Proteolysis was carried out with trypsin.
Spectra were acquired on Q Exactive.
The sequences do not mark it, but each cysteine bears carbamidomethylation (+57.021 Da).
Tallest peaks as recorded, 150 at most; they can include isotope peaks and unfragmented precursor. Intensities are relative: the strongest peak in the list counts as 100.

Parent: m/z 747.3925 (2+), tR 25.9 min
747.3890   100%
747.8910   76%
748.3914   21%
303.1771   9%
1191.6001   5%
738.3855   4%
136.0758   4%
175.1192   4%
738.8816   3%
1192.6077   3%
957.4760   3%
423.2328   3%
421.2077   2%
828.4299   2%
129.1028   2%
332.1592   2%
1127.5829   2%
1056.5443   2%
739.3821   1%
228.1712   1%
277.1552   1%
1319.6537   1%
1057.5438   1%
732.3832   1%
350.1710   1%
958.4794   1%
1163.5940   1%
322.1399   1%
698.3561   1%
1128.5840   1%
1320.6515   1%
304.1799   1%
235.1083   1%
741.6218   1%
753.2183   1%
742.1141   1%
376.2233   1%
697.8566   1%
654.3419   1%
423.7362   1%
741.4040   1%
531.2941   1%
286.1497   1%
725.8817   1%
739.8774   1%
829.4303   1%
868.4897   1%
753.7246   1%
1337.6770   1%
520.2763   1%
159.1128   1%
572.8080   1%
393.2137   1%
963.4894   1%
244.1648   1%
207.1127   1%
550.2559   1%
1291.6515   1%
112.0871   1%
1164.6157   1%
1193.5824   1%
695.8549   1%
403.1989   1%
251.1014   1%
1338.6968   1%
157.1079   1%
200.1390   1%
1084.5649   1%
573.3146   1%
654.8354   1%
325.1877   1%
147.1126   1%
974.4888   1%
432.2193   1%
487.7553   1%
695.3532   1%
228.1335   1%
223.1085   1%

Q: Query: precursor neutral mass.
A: (m/z − 1.00728) × 2 = 1492.770 Da.

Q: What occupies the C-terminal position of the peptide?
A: The residue is arginine (R).

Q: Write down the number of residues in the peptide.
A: A total of 13 residues.

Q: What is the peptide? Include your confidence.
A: VSYAVESARVEQR, probability 0.99

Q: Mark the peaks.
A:
747.3890 prec^2+
747.8910 prec^2+ isotope
748.3914 prec^2+ 2nd isotope
303.1771 y2
1191.6001 b11
738.3855 prec-18^2+
136.0758 imm Y
175.1192 y1
738.8816 prec-18^2+ isotope
1192.6077 b11 isotope
957.4760 y8-17
423.2328 y7^2+
421.2077 b4
828.4299 y7-17
332.1592 b3-18
1127.5829 y10-17
1056.5443 y9-17
739.3821 prec-18^2+ 2nd isotope
1319.6537 b12
1057.5438 y9-17 isotope
350.1710 b3
958.4794 y8-17 isotope
322.1399 internal SYA
698.3561 y12^2+ isotope
1128.5840 y10-17 isotope
1320.6515 b12 isotope
304.1799 y2 isotope
235.1083 internal YA
697.8566 y12^2+
654.3419 y11^2+
423.7362 y7^2+ isotope
741.4040 y6-17
531.2941 y4
286.1497 y2-17
739.8774 prec-18^2+ 3rd isotope
829.4303 y7-17 isotope
520.2763 b5
159.1128 a2
572.8080 y10^2+
393.2137 a4
963.4894 b9
207.1127 internal YA-28
112.0871 imm R-17
403.1989 b4-18
251.1014 internal SY
157.1079 y1-18
573.3146 y10^2+ isotope
432.2193 y3
487.7553 y8^2+
223.1085 internal SY-28

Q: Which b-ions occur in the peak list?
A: b3, b4, b5, b9, b11 and b12.

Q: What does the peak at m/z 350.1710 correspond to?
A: That's b3 at m/z 350.1710, in other words the first 3 residues (VSY), charge 1+.

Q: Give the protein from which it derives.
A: DNA-directed RNA polymerase subunit alpha (rpoA, A0A081V0W0, Burkholderia cepacia), residues 179 to 191; the same sequence is also encoded elsewhere (other genes: 1).